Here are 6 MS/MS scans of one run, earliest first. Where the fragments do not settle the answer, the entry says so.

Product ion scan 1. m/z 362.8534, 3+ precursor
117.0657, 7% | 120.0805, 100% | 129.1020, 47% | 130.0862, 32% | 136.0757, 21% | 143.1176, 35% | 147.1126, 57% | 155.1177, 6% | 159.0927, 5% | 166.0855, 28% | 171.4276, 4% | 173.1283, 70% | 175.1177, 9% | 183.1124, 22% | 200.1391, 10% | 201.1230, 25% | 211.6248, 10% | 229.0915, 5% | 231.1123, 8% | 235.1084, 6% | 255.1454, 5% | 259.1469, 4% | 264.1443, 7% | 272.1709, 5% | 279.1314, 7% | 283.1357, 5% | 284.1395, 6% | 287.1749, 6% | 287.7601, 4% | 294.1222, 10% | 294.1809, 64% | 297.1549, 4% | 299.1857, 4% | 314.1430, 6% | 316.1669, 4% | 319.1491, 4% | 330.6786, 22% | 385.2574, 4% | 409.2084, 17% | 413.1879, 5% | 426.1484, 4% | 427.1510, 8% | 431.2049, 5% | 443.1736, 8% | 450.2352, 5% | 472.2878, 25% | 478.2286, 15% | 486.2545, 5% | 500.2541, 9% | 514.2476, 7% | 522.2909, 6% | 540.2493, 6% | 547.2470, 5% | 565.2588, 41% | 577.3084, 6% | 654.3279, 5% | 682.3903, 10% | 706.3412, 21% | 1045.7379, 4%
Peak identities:
| m/z | ion |
|---|---|
| 120.0805 | immonium F |
| 294.1809 | y2 |
| 147.1126 | y1 |
| 129.1020 | y1-H2O |
| 565.2588 | b5 |
| 130.0862 | y1-NH3 |
| 136.0757 | immonium Y |
| 409.2084 | y3 |
| 478.2286 | int(GK[+14.0157]YD) |
| 200.1391 | int(GK[+14.0157]) |
| 500.2541 | y8++ |
| 117.0657 | a2 |
| 287.1749 | b3 |
| 522.2909 | y4 |
| 450.2352 | b4 |
| 547.2470 | b5-H2O |
| 283.1357 | b5++ |
Best match: SGK[+14.0157]YDLDFK
Match probability: 0.70
Close rivals: SGKYD[+14.0157]LDFK (prob. 0.15)
The site of the modification is ambiguous.

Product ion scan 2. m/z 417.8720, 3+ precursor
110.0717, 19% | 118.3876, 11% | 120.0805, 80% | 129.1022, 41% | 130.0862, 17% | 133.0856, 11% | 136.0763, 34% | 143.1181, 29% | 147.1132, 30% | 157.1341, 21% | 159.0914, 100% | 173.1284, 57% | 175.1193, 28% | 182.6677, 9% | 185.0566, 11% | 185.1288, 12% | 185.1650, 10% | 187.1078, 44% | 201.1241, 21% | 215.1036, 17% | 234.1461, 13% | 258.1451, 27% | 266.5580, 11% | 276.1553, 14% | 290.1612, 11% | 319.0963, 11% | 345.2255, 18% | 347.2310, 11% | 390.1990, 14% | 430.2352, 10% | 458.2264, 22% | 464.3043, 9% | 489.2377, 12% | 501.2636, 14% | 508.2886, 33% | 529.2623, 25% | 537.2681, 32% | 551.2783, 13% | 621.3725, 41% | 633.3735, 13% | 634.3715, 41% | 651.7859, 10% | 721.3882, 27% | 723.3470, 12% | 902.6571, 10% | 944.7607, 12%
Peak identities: -
Best match: unknown

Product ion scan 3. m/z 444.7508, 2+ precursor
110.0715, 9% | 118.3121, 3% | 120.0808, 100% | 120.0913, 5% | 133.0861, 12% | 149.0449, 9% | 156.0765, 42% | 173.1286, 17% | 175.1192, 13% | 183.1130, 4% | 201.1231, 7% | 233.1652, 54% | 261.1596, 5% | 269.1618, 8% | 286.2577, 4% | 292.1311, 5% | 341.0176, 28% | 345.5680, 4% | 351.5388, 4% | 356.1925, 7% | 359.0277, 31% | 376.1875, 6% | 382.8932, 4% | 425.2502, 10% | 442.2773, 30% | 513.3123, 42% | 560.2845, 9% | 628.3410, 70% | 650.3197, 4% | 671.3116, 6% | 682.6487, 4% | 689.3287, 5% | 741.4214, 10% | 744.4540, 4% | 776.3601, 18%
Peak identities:
| m/z | ion |
|---|---|
| 120.0808 | immonium F |
| 628.3410 | y6 |
| 233.1652 | a2 |
| 513.3123 | y5 |
| 442.2773 | y4 |
| 175.1192 | y1 |
| 425.2502 | y4-NH3 |
| 741.4214 | y7 |
| 376.1875 | b3 |
| 261.1596 | b2 |
Best match: FLDAPAVR
Match probability: 0.99
PTMs: none
Formula: C41H65N11O11

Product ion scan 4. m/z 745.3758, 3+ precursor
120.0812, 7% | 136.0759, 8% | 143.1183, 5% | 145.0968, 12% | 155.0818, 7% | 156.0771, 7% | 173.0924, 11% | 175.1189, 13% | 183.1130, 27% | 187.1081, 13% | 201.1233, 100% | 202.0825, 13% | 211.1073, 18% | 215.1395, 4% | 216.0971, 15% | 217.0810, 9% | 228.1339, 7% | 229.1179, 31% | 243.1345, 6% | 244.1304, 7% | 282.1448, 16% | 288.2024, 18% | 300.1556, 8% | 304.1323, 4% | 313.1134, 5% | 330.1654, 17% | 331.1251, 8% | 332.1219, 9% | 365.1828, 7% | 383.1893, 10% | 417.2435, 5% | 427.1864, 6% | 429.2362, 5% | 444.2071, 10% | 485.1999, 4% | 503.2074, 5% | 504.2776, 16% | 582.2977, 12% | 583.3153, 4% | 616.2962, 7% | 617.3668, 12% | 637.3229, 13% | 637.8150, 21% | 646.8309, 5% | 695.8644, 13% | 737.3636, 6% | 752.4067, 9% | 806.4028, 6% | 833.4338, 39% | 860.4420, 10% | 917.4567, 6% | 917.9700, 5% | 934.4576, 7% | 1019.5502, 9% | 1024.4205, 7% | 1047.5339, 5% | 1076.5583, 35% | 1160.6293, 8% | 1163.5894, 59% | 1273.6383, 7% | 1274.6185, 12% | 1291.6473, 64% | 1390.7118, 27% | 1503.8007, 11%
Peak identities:
| m/z | ion |
|---|---|
| 201.1233 | a2 |
| 1291.6473 | y11 |
| 1163.5894 | y10 |
| 833.4338 | y7 |
| 1076.5583 | y9 |
| 229.1179 | b2 |
| 1390.7118 | y12 |
| 637.8150 | y11-NH3++ |
| 288.2024 | y2 |
| 211.1073 | b2-H2O |
| 330.1654 | int(SEL) |
| 504.2776 | y4 |
| 282.1448 | b3-H2O |
| 216.0971 | int(TN) |
| 175.1189 | y1 |
| 202.0825 | int(NS) |
| 637.3229 | y11-H2O++ |
| 695.8644 | y12++ |
| 617.3668 | y5 |
| 1274.6185 | y11-NH3 |
| 582.2977 | y10++ |
| 145.0968 | int(AT-CO) |
| 1503.8007 | y13 |
| 173.0924 | int(AT) |
| 383.1893 | b4-H2O |
| 860.4420 | y15++ |
| 444.2071 | int(NSEL) |
| 217.0810 | int(SE) |
| 752.4067 | y13++ |
| 300.1556 | b3 |
| 331.1251 | int(NSE) |
| 1273.6383 | y11-H2O |
| 244.1304 | y4-NH3++ |
| 155.0818 | int(AT-H2O) |
| 228.1339 | int(VQ) |
| 243.1345 | int(EL) |
| 917.4567 | y16++ |
| 313.1134 | int(NSE-H2O) |
| 429.2362 | int(SELV) |
| 417.2435 | y3 |
| 215.1395 | int(EL-CO) |
Best match: EVATNSELVQSGK[+58.0055]SEISELR
Match probability: 0.75

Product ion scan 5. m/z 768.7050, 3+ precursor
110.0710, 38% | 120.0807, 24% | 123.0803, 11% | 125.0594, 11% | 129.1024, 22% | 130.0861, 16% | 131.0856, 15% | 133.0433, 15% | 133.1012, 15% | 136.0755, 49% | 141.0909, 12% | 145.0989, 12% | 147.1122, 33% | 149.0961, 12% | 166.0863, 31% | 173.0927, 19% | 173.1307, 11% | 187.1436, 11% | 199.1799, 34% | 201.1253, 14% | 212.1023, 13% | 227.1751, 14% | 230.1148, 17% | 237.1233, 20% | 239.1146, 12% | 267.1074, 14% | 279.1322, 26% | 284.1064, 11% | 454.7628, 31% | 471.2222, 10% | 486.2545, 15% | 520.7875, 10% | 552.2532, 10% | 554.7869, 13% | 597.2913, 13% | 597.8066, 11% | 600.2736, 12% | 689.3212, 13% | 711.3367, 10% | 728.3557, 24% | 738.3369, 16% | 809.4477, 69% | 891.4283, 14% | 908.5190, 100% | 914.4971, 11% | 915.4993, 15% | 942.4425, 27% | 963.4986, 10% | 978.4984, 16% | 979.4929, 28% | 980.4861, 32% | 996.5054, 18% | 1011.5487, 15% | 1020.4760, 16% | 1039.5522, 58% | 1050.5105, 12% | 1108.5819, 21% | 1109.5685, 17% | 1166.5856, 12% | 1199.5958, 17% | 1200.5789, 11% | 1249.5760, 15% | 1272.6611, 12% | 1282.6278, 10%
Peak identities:
| m/z | ion |
|---|---|
| 136.0755 | immonium Y |
| 110.0710 | immonium H |
| 942.4425 | y8 |
| 728.3557 | b6 |
| 1020.4760 | b8 |
| 486.2545 | b4 |
| 1249.5760 | b10 |
| 891.4283 | b7 |
| 600.2736 | y5 |
| 1050.5105 | b17++ |
| 1166.5856 | y10-NH3 |
| 471.2222 | y4 |
| 711.3367 | b6-NH3 |
| 552.2532 | b9-H2O++ |
Best match: KDIENQYETQITQIEHEVS
Match probability: 0.99
PTMs: none
Formula: C98H154N26O38

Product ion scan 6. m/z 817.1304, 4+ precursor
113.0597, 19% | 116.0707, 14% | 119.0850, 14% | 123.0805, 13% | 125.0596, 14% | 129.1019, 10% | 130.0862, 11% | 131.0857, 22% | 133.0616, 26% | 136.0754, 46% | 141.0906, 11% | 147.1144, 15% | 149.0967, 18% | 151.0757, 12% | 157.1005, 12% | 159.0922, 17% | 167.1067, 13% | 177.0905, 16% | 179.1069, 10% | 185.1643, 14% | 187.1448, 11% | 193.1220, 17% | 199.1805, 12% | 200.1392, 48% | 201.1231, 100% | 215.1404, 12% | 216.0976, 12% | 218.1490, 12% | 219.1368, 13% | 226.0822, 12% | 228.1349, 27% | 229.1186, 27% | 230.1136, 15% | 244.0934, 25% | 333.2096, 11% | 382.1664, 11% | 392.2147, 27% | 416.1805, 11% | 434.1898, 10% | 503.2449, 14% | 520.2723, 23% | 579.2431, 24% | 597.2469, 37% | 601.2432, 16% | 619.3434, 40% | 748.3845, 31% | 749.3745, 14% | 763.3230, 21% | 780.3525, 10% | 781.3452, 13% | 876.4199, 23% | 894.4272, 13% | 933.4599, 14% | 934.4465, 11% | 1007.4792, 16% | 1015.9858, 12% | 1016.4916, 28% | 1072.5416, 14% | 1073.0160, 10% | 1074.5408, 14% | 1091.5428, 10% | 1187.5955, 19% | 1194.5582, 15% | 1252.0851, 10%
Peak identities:
| m/z | ion |
|---|---|
| 201.1231 | a2 |
| 200.1392 | y2-H2O |
| 136.0754 | immonium Y |
| 619.3434 | y6 |
| 748.3845 | y7 |
| 1016.4916 | y19++ iso1 |
| 392.2147 | y4 |
| 229.1186 | b2 |
| 520.2723 | y5 |
| 763.3230 | b6 |
| 1187.5955 | y22++ |
| 1007.4792 | y19-NH3++ |
| 147.1144 | y1 |
| 1194.5582 | y12 |
| 503.2449 | y5-NH3 |
| 1072.5416 | y20++ |
| 933.4599 | y9 |
| 218.1490 | y2 |
| 1015.9858 | y19++ |
| 130.0862 | y1-NH3 |
| 1252.0851 | y23++ |
| 129.1019 | y1-H2O |
Best match: DIENQYETQ[+0.9840]ITQIEHEVSSSGQEVQSSAK
Match probability: 0.25
Close rivals: DIENQYETQITQ[+0.9840]IEHEVSSSGQEVQSSAK (prob. 0.25); DIEN[+0.9840]QYETQITQIEHEVSSSGQEVQSSAK (prob. 0.15); DIENQ[+0.9840]YETQITQIEHEVSSSGQEVQSSAK (prob. 0.10)
The site of the modification is ambiguous.

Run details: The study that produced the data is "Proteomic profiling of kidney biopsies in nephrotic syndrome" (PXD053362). Species sampled: Homo sapiens. Experimental condition: material: laser-microdissected kidney biopsy tissue (FFPE); clinical group: idiopathic nephrotic syndrome. Protein cleavage by trypsin. These are HCD spectra acquired on Orbitrap Exploris 480.